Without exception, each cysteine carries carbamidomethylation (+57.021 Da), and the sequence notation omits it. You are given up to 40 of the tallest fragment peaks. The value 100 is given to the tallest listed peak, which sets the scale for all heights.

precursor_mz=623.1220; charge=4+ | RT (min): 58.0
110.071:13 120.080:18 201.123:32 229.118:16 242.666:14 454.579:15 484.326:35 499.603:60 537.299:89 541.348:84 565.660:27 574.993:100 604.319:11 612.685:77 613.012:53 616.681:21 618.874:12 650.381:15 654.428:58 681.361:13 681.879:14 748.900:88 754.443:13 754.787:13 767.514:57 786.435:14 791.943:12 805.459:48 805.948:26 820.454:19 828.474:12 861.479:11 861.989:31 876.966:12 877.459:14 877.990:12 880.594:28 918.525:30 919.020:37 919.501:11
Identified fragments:
| m/z | ion |
|---|---|
| 484.33 | y4 |
| 242.67 | y4++ |
| 541.35 | y5 |
| 654.43 | y6 |
| 767.51 | y7 |
| 880.59 | y8 |
| 229.12 | b2 |
| 748.90 | b13++ |
| 499.60 | b13+++ |
| 537.30 | b14+++ |
| 861.99 | b15++ |
| 574.99 | b15+++ |
| 918.53 | b16++ |
| 612.69 | b16+++ |
| 650.38 | b17+++ |
| 201.12 | a2 |
| 618.87 | p-NH3++++ |
| 110.07 | immonium H |
| 120.08 | immonium F |
| 919.02 | b16++ 13C |
Candidates: {"DLAKDKPLSLFMHLILLGPVIR": "90%"}
Modifications: none; Formula: C117H197N29O28S; Intensity explained: 71%; Precursor neutral mass: 2488.459 Da; Order not fixed by the main ion series: D1-L2, A3-H13, P19-R22

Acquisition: The sample: run type: standard. Peptides were fragmented with HCD. Sample: chemically synthesised peptides.